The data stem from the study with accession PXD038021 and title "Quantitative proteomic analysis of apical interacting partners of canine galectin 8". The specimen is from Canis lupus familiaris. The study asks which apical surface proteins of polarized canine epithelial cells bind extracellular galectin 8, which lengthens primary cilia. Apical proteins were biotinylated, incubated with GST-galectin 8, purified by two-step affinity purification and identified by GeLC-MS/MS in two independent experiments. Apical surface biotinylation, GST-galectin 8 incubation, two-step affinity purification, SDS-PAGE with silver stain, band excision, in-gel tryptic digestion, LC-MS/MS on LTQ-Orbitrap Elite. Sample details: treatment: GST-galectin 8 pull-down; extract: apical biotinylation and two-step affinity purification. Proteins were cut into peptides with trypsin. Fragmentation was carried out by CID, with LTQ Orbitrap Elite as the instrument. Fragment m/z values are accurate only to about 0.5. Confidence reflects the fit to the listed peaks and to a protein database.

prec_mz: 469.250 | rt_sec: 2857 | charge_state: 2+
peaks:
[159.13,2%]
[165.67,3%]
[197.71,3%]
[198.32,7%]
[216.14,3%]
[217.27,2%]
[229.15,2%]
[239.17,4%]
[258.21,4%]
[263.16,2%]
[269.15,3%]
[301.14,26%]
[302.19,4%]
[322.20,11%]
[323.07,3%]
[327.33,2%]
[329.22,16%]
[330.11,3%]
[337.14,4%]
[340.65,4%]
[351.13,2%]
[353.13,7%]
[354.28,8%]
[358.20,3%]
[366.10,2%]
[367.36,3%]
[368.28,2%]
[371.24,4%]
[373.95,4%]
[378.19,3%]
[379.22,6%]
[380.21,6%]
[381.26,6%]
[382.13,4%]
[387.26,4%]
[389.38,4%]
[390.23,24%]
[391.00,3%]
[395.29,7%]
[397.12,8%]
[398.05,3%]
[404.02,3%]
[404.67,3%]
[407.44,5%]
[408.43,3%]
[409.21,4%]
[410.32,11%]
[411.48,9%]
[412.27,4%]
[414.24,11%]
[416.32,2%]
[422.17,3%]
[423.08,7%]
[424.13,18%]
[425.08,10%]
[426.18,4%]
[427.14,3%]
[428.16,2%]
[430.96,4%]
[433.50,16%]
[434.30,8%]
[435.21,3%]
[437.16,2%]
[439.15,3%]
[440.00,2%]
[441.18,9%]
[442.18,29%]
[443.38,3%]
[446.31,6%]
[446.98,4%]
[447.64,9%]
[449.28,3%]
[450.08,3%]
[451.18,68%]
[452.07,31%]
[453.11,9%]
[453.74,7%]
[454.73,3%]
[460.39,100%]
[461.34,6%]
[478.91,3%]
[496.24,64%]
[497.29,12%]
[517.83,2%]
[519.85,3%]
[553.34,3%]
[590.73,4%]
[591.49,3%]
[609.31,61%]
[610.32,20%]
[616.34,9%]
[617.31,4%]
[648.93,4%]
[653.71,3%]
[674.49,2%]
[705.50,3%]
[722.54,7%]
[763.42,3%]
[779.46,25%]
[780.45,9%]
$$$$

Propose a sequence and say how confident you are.
ASGLLC(+71.04)FR
Confidence: strong
Next best: none found

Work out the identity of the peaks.
b2: 159.13
b3: 216.14
y2: 322.20
b4: 329.22
y6^2+: 390.23
a5: 414.24
b5: 442.18
parent-H2O^2+: 460.39
y3: 496.24
y3 13C: 497.29
y4: 609.31
y4 13C: 610.32
b6: 616.34
b6 13C: 617.31
b7: 763.42
y6: 779.46
y6 13C: 780.45

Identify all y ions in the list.
y2, y3, y4 and y6.

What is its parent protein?
Adhesion G-protein coupled receptor G1 (ADGRG1, A0A8C0S7E2), residues 235 to 242.